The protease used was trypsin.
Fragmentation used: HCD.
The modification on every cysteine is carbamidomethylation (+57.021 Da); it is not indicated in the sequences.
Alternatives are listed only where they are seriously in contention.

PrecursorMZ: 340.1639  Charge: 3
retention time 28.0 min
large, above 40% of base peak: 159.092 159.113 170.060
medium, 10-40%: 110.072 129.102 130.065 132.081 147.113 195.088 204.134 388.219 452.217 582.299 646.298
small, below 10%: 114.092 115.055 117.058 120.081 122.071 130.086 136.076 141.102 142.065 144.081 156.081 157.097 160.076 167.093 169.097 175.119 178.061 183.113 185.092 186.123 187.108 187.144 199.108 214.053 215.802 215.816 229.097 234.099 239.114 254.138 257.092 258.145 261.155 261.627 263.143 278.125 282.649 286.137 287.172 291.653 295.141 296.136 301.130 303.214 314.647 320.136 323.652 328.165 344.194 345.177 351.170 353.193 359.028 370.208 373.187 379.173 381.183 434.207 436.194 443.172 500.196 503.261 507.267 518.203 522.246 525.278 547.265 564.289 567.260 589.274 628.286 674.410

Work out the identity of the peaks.
147.113: y1 | 204.134: y2 | 351.170: y3 | 452.217: y4 | 589.274: y5 | 295.141: y5 2+ | 646.298: y6 | 323.652: y6 2+ | 373.187: b3 | 129.102: y1-H2O | 130.086: y1-NH3 | 186.123: y2-H2O | 187.108: y2-NH3 | 287.172: y3-CH4SO | 388.219: y4-CH4SO | 434.207: y4-H2O | 525.278: y5-CH4SO | 263.143: y5-CH4SO 2+ | 286.137: y5-H2O 2+ | 582.299: y6-CH4SO | 628.286: y6-H2O | 291.653: y6-CH4SO 2+ | 314.647: y6-H2O 2+ | 278.125: int(GHT-H2O) | 296.136: int(GHT) | 443.172: int(GHTM[Oxidation]) | 110.072: imm. H | 159.092: imm. W

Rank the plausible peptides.
WSVGHTM[Oxidation]GK
Certainty: firm